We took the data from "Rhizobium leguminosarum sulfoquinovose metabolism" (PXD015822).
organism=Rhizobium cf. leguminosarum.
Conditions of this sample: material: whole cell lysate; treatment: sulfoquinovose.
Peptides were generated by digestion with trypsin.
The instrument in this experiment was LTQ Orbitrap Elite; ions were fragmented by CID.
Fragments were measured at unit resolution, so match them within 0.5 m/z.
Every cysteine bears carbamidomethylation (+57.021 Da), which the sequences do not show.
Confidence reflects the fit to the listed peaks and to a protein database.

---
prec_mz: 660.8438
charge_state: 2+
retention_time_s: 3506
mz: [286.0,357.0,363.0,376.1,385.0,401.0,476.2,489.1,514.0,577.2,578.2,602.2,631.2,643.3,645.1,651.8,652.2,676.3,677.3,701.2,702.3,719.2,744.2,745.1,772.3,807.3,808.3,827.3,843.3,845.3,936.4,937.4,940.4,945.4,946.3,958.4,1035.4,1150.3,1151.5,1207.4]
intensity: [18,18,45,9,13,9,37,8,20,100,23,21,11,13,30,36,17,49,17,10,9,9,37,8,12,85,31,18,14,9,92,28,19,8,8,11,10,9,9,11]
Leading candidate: IGDVEMVTITSR (confident, 99%)
Modified residues: none | Theoretical neutral mass: 1319.6755 Da | Mass error: -1.9 ppm | Matched intensity: 82% | Bond coverage: 9 of 11 | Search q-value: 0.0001
Assigned peaks:
mz,ion
286.0,b3
357.0,a4
363.0,y3
385.0,b4
476.2,y4
514.0,b5
577.2,y5
578.2,y5 13C
645.1,b6
651.8,precursor-H2O 2+
676.3,y6
677.3,y6 13C
744.2,b7
745.1,b7 13C
807.3,y7
808.3,y7 13C
827.3,b8-H2O
845.3,b8
936.4,y8
937.4,y8 13C
940.4,b9-H2O
958.4,b9
1035.4,y9
1150.3,y10
1207.4,y11